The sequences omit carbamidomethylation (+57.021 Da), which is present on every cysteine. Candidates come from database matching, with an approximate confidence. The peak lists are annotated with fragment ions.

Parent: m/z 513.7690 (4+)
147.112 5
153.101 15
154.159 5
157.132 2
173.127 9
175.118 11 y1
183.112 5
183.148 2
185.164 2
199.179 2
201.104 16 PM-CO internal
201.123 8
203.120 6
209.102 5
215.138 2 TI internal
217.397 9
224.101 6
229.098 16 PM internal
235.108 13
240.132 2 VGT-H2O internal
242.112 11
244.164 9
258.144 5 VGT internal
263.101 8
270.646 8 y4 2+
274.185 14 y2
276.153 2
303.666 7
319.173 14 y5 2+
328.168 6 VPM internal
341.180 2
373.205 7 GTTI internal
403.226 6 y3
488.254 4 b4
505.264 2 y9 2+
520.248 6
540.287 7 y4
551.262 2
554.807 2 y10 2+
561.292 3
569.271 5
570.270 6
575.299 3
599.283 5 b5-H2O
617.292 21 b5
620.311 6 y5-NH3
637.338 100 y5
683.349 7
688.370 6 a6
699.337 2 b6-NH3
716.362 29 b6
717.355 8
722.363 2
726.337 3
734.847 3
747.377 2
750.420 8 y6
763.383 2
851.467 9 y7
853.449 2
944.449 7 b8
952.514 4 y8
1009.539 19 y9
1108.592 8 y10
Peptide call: KN[Deamidated]MIEVPMVGTTIPHEVR (confidence 0.95)
PTMs: deamidation on N2 | Molecular formula: C89H150N24O27S2 | Precursor error: -3.6 ppm | Protein match: Small ribosomal subunit protein uS5 (rpsE, P59125) | Neutral mass: 2051.047 Da

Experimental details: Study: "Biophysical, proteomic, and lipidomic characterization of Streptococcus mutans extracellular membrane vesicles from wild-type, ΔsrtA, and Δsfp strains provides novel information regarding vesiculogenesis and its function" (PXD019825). The sample under study is from Streptococcus mutans serotype C. Proteins were digested with trypsin. Data acquired on Q Exactive HF.